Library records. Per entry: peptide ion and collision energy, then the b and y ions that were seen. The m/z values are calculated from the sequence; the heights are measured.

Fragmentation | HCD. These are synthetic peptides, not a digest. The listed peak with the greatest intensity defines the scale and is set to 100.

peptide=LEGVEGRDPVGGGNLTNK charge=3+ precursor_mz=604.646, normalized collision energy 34
147.113; 11 "y1+" / 243.134; 39 "b2+" / 261.156; 22 "y2+" / 300.155; 19 "b3+" / 362.203; 19 "y3+" / 428.712; 2 "b8++"
475.287; 4 "y4+" / 477.238; 1 "b9++" / 478.762; 2 "y10++" / 526.772; 2 "b10++" / 589.330; 2 "y5+" / 642.836; 22 "y13++"
646.352; 6 "y6+" / 669.326; 2 "b14++" / 703.373; 7 "y7+" / 707.358; 34 "y14++" / 756.892; 8 "y15++" / 760.395; 42 "y8+"
776.392; 8 "b16++" / 785.403; 100 "y16++" / 849.924; 29 "y17++" / 856.416; 8 "b8+" / 859.463; 3 "y9+" / 953.469; 3 "b9+"
956.516; 15 "y10+" / 1052.537; 4 "b10+" / 1071.543; 3 "y11+" / 1109.559; 2 "b11+" / 1223.601; 1 "b13+" / 1337.644; 3 "b14+"

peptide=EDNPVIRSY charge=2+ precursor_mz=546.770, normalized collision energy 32
182.081; 6 "y1+" / 245.077; 24 "b2+" / 269.113; 4 "y2+" / 319.187; 1 "y5++" / 359.120; 7 "b3+" / 367.713; 46 "y6++"
424.735; 1 "y7++" / 425.214; 39 "y3+" / 456.173; 2 "b4+" / 538.298; 61 "y4+" / 555.241; 1 "b5+" / 637.367; 32 "y5+"
734.420; 100 "y6+" / 824.426; 2 "b7+" / 848.462; 16 "y7+" / 911.458; 1 "b8+" / 963.489; 3 "y8+"

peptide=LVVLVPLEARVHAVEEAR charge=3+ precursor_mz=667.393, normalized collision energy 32
175.119; 10 "y1+" / 213.160; 44 "b2+" / 246.156; 7 "y2+" / 312.228; 31 "b3+" / 375.199; 3 "y3+" / 425.312; 14 "b4+"
524.381; 1 "b5+" / 569.310; 10 "y10++" / 603.310; 2 "y5+" / 633.831; 2 "y11++" / 674.347; 1 "y6+" / 690.373; 2 "y12++"
738.900; 100 "y13++" / 788.434; 25 "y14++" / 811.406; 2 "y7+" / 844.976; 25 "y15++" / 894.510; 37 "y16++" / 910.474; 2 "y8+"
944.044; 1 "y17++"

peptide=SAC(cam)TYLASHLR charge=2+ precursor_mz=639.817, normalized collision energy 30
159.076; 21 "b2+" / 175.119; 14 "y1+" / 288.203; 12 "y2+" / 319.107; 25 "b3+" / 420.155; 10 "b4+" / 425.262; 15 "y3+"
430.243; 6 "y7++" / 480.767; 5 "y8++" / 512.294; 50 "y4+" / 552.761; 1 "b10++" / 560.782; 63 "y9++" / 583.218; 7 "b5+"
583.331; 100 "y5+" / 596.301; 10 "y10++" / 696.415; 100 "y6+" / 859.478; 99 "y7+" / 960.526; 89 "y8+" / 1104.514; 3 "b10+"
1120.557; 27 "y9+"

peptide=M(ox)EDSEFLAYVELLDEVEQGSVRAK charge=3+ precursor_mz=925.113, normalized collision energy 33
147.113; 3 "y1+" / 218.150; 3 "y2+" / 277.085; 53 "b2+" / 374.251; 19 "y3+" / 392.112; 41 "b3+" / 473.319; 10 "y4+"
479.144; 17 "b4+" / 551.796; 6 "y10++" / 560.352; 11 "y5+" / 608.187; 11 "b5+" / 609.310; 4 "y11++" / 617.373; 51 "y6+"
665.852; 8 "y12++" / 722.394; 10 "y13++" / 745.432; 41 "y7+" / 755.255; 12 "b6+" / 786.915; 14 "y14++" / 836.449; 17 "y15++"
868.339; 7 "b7+" / 874.474; 71 "y8+" / 917.981; 16 "y16++" / 939.376; 23 "b8+" / 953.499; 24 "y17++" / 973.543; 44 "y9+"
1010.042; 13 "y18++" / 1083.576; 6 "y19++" / 1102.585; 50 "y10+" / 1148.097; 3 "y20++" / 1191.613; 5 "y21++" / 1217.612; 100 "y11+"
1330.696; 69 "y12+" / 1443.780; 40 "y13+" / 1572.823; 40 "y14+" / 1671.891; 22 "y15+" / 1834.954; 12 "y16+" / 1905.992; 8 "y17+"